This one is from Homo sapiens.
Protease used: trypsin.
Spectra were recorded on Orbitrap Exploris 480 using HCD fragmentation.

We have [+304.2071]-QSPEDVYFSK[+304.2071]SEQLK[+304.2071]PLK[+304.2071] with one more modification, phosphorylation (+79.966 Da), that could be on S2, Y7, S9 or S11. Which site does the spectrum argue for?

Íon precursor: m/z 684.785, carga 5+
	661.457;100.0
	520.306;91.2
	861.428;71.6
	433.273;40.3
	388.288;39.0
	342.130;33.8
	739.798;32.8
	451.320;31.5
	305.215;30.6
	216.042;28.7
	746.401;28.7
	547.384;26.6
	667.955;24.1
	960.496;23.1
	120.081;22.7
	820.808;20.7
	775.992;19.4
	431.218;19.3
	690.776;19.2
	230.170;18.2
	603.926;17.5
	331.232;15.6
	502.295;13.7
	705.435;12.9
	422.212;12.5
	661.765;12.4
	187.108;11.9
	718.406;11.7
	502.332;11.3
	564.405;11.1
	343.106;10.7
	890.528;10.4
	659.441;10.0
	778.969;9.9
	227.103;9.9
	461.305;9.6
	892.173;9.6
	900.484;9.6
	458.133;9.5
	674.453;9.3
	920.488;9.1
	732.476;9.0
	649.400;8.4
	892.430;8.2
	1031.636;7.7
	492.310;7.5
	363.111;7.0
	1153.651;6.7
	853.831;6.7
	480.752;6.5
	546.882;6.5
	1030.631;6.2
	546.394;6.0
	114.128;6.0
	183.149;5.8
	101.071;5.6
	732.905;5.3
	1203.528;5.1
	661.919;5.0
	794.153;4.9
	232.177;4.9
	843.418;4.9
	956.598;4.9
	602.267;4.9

The observation of y(10)^3 at 690.776, y(11)^3 at 739.798 and b(7) at 1203.528 is consistent with Y7 and inconsistent with S9. Y7, not S11, is consistent with y(10)^3 at 690.776, y(11)^3 at 739.798 and y(8)^2 at 775.992. The site that agrees with b(2) at 520.306, b(4) at 746.401 and b(5) at 861.428 is Y7 and not S2. The location is Y7: [+304.2071]-QSPEDVY[+79.9663]FSK[+304.2071]SEQLK[+304.2071]PLK[+304.2071].

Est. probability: 98%
Matched peaks: imm Q at 101.071; imm F at 120.081; imm Y(ph) at 216.042; PE internal at 227.103; intact tag at 305.215; y(3)^2 at 331.232; PED internal at 342.130; VY[+79.9663] internal at 343.106; b(1) at 433.273; y(1) at 451.320; DVY[+79.9663] internal at 458.133; a(2) at 492.310; b(2)-H2O at 502.295; b(2) at 520.306; y(2)-H2O at 546.394; y(4)^2 at 547.384; y(2) at 564.405; y(5)^2 at 603.926; y(6)-NH3^2 at 659.441; y(3) at 661.457; y(9)^3 at 661.765; y(6)^2 at 667.955; QLK[+304.2071] internal at 674.453; y(10)^3 at 690.776; a(4) at 718.406; y(7)^2 at 732.476; y(11)^3 at 739.798; b(4) at 746.401; y(8)^2 at 775.992; y(12)^3 at 820.808; b(5)-H2O at 843.418; y(13)^3 at 853.831; b(5) at 861.428; y(14)^3 at 892.173; b(15)^3 at 920.488; b(6) at 960.496; b(7) at 1203.528